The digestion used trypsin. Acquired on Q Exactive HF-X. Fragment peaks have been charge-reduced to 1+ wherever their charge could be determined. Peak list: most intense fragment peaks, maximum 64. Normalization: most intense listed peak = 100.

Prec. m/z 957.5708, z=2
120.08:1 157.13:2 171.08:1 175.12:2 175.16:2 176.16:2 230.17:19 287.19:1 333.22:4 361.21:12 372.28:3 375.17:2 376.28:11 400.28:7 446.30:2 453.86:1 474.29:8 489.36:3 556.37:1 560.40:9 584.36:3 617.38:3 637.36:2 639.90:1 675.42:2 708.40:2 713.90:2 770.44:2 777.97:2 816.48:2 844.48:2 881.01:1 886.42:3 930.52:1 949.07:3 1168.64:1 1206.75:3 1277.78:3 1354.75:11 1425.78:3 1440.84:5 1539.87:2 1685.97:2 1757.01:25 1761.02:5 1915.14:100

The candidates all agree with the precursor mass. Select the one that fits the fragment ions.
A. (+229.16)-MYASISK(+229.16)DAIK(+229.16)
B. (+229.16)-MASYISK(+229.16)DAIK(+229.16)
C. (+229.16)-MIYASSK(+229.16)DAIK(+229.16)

C, which is (+229.16)-MIYASSK(+229.16)DAIK(+229.16).

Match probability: 0.99
Interpreted peaks: intact tag 230.17, a1 333.22, b1 361.21, y1 376.28, a2 446.30, b2 474.29, y2 489.36, y3 560.40, b3 637.36, y4 675.42, b4 708.40, precursor-17^2 949.07, y7 1206.75, y8 1277.78, b8 1354.75, b9 1425.78, y9 1440.84